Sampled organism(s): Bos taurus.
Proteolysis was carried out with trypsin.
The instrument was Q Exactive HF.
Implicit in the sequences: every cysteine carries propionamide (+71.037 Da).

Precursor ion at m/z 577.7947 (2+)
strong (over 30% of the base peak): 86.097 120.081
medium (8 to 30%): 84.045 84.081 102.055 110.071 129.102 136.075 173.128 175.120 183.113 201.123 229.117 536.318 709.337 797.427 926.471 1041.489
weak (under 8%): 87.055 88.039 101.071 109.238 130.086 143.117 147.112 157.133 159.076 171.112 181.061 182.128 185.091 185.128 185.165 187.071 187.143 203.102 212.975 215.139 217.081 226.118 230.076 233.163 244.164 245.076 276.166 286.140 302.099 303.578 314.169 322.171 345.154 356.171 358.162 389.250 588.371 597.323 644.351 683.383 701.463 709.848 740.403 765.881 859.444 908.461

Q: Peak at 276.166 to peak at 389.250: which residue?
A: The observed gap, 113.084, agrees with the residue mass of leucine or isoleucine (L/I), 113.084.

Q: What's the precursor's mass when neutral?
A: Neutral mass = 2 × (m/z − 1.00728) = 1153.575 Da.

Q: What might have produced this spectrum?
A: LDEGGFFLTR
Estimated confidence: almost certain
Other contenders: none

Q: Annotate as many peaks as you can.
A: 86.097 = immonium L/I; 120.081 = immonium F; 229.117 = b2; 797.427 = y7; 201.123 = a2; 926.471 = y8; 102.055 = immonium E; 175.120 = y1; 1041.489 = y9; 536.318 = y4; 84.045 = immonium E-H2O; 740.403 = y6; 276.166 = y2; 389.250 = y3; 683.383 = y5; 88.039 = immonium D; 187.143 = int. LT-CO; 215.139 = int. LT; 245.076 = int. DE; 217.081 = int. DE-CO; 159.076 = int. EG-CO; 302.099 = int. DEG; 187.071 = int. EG; 908.461 = y8-H2O; 358.162 = b3